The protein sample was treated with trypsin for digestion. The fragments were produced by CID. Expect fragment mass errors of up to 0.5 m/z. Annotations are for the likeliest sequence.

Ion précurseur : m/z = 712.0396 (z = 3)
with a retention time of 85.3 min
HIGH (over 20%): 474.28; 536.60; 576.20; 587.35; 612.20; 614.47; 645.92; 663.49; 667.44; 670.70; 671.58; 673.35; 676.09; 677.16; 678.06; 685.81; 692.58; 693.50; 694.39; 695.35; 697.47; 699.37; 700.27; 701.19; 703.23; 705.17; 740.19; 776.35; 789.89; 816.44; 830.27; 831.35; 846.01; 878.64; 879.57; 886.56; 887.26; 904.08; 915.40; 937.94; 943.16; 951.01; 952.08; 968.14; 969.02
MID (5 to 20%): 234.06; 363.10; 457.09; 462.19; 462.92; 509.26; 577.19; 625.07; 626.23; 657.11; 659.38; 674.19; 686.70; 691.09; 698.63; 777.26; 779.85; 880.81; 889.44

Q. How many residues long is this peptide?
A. It has 21 residues.

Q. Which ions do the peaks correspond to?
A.
  234.06 y2+ +SK
  363.10 y3+ +E
  462.19 y4+ +V
  576.20 y5+ +N
  705.17 y6+ +E
  776.35 y7+ +A
  889.44 y8+ +L
  625.07 y13++
  937.94 y19++
  474.28 b4+
  587.35 b5+ +L
  536.60 b11++
  779.85 b16++
  951.01 b19++ +NVE
  614.47 b13-H2O++
  886.56 b8+ or b18++
  777.26 y7+ M+1

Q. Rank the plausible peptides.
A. FLNVLDALGGASSLAENVESK
Probability correct: 0.99

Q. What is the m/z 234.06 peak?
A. The peak at m/z 234.06 is y2+: the last 2 residues (SK), charge 1+.

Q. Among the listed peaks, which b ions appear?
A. b4, b5, b11, b16 and b19.

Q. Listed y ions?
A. y2, y3, y4, y5, y6, y7, y8, y13 and y19.